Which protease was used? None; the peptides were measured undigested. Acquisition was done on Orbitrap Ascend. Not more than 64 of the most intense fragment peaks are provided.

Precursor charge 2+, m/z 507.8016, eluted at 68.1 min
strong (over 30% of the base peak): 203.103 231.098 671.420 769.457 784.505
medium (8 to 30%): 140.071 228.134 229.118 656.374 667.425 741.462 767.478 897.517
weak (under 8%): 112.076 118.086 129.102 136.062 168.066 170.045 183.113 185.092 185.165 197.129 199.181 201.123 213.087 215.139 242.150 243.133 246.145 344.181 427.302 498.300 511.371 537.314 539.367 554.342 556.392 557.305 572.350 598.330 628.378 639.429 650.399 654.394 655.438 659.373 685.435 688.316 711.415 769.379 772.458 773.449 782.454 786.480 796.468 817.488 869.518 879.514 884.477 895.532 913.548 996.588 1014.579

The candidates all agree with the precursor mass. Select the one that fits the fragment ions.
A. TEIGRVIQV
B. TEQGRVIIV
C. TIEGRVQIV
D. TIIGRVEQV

Answer: A
Tally of matched b and y ions: 11 for A, 5 for B, 8 for C and 6 for D.

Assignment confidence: 99%
Interpreted peaks: y1 = 118.086, a2 = 203.103, b2-H2O = 213.087, EI-CO internal = 215.139, y2-H2O = 228.134, y2-NH3 = 229.118, b2 = 231.098, IQ internal = 242.150, EI internal = 243.133, y2 = 246.145, b3 = 344.181, b5 = 557.305, a6 = 628.378, y6-NH3 = 654.394, b6 = 656.374, y6 = 671.420, a7 = 741.462, y7-NH3 = 767.478, b7 = 769.457, y7 = 784.505, a8 = 869.518, b8-H2O = 879.514, y8-H2O = 895.532, b8 = 897.517, y8 = 913.548